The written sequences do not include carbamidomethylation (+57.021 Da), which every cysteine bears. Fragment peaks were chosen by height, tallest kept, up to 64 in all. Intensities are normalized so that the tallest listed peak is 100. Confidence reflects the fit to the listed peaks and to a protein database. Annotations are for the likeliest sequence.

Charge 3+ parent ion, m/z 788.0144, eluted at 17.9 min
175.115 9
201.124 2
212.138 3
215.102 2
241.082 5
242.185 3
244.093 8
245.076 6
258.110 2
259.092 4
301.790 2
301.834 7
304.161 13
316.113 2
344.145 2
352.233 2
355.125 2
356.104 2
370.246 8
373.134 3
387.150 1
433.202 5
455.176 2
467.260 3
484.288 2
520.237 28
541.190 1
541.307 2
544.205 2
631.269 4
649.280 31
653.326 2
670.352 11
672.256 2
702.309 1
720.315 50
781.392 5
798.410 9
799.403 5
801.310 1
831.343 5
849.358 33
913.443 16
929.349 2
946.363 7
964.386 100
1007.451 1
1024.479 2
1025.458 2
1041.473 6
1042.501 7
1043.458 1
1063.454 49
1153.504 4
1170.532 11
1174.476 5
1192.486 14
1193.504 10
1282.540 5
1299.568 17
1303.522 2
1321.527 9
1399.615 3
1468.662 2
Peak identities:
304.161	y2+ +ER
433.202	y3+ +E
520.237	y4+ +S
649.280	y5+ +E
720.315	y6+ +A
849.358	y7+ +E
964.386	y8+ +D
1063.454	y9+ +V
1192.486	y10+ +E
1321.527	y11+ +E
242.185	b2+ +KI
370.246	b3+ +Q
484.288	b4+ +N
541.307	b5+ +G
670.352	b6+ +E
798.410	b7+ +Q
913.443	b8+ +D
1170.532	b10+ +QE
1299.568	b11+ +E
631.269	y5-H2O+
702.309	y6-H2O+
831.343	y7-H2O+
946.363	y8-H2O+
1174.476	y10-H2O+
1303.522	y11-H2O+
352.233	b3-H2O+
467.260	b4-NH3+
653.326	b6-NH3+
781.392	b7-NH3+
1024.479	b9-NH3+
1153.504	b10-NH3+
1282.540	b11-NH3+
215.102	int(VD)
241.082	int(EE-H2O)
244.093	int(QD)
245.076	int(DE)
258.110	int(EQ)
259.092	int(EE)
316.113	int(DEA)
344.145	int(EVD)
355.125	int(EQD-H2O)
373.134	int(EQD)
387.150	int(QEE)
Peptide candidates:
1. KIQNGEQDQEEVDEAESEER	very high, 99%
Modifications: none
Chemical formula: C93H148N28O44
Calculated mass: 2361.0204 Da
Error: +0.4 ppm
Explained intensity: 87%
Bonds covered: 17 of 19
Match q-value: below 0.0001
Precursor neutral mass: 2361.021 Da

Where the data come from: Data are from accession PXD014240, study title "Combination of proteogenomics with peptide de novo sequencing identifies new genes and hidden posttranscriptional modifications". The sample under study is from Sordaria macrospora. Recorded for this sample: strain: R19027 (wild type); genotype: wild type; genome: PRJNA391581; material: mycelium; time: 7 days; medium: BMM liquid medium; method: trypsin digestion, pH 8. Digestion was done with trypsin.